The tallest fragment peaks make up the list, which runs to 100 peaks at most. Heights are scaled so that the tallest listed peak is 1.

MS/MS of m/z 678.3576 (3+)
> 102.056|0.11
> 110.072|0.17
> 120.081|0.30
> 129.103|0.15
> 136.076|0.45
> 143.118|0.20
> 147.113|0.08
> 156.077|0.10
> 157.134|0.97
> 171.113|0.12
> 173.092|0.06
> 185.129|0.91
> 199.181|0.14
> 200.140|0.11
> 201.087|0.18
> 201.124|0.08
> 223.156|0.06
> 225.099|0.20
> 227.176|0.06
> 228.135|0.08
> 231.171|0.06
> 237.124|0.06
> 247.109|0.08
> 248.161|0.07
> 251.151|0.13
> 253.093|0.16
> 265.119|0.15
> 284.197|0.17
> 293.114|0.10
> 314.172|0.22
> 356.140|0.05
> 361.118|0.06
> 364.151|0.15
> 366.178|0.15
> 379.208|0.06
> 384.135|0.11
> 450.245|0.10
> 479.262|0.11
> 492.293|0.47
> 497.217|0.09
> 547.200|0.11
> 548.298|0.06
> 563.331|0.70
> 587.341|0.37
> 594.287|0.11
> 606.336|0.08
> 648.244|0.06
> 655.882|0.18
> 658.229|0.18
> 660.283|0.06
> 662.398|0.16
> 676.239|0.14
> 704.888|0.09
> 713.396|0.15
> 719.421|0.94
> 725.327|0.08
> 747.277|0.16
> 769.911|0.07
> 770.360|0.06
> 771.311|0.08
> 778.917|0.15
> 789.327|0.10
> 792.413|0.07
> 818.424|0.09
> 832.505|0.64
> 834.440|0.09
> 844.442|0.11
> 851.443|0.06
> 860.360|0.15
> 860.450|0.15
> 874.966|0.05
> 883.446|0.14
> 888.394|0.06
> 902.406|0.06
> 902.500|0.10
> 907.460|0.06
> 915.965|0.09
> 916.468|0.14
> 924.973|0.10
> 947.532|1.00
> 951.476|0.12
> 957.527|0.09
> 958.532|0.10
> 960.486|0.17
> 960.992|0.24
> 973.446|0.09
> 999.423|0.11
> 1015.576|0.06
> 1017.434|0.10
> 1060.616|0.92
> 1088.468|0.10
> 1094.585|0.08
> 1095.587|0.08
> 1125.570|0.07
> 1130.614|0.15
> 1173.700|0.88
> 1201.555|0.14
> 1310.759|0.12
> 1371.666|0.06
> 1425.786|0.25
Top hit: IAEYMN(+0.98)HLIDIGVAGFRL
Est. probability: 0.50
Other candidates: IAEYMN(+0.98)HLIDIGVAGFRI (0.50)
Leucine and isoleucine cannot be told apart here.
Neutral mass: 2032.051 Da
Peak identities (first sequence): 492.293 is y4 | 563.331 is y5 +A | 662.398 is y6 +V | 719.421 is y7 +G | 832.505 is y8 +I | 947.532 is y9 +D | 1060.616 is y10 +I | 1173.700 is y11 +L | 1310.759 is y12 +H | 655.882 is y12²⁺ | 1425.786 is y13 +N(+0.98) | 713.396 is y13²⁺ | 778.917 is y14²⁺ +M | 860.450 is y15²⁺ +Y | 924.973 is y16²⁺ +E | 960.486 is y17²⁺ +A | 185.129 is b2 +IA | 314.172 is b3 +E | 860.360 is b7 | 973.446 is b8 +L | 1201.555 is b10 +ID | 1371.666 is b12 +IG | 951.476 is b17²⁺ | 704.888 is y13-NH3²⁺ | 769.911 is y14-H2O²⁺ | 851.443 is y15-H2O²⁺ | 915.965 is y16-H2O²⁺ | 157.134 is a2 | 143.118 is internal-IG-CO | 171.113 is internal-IG | 173.092 is internal-AE-CO | 199.181 is internal-LI-CO | 201.087 is internal-AE | 223.156 is internal-HL-CO | 225.099 is internal-N(+0.98)H-CO | 227.176 is internal-LI | 228.135 is internal-GVA | 251.151 is internal-HL | 253.093 is internal-N(+0.98)H | 265.119 is internal-EY-CO | 293.114 is internal-EY | 364.151 is internal-AEY | 366.178 is internal-N(+0.98)HL | 384.135 is internal-MN(+0.98)H | 479.262 is internal-N(+0.98)HLI | 497.217 is internal-MN(+0.98)HL | 547.200 is internal-YMN(+0.98)H | 102.056 is E immonium | 110.072 is H immonium | 120.081 is F immonium | 136.076 is Y immonium | 916.468 is y16-H2O²⁺+i | 960.992 is y17²⁺+i

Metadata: Source organism: Homo sapiens. Sample conditions: material: stimulated saliva; extract: LysC and trypsin digest; method: nano-LC C18 reversed phase, Q Exactive HF, top12 DDA HCD. Fragmentation technique: HCD.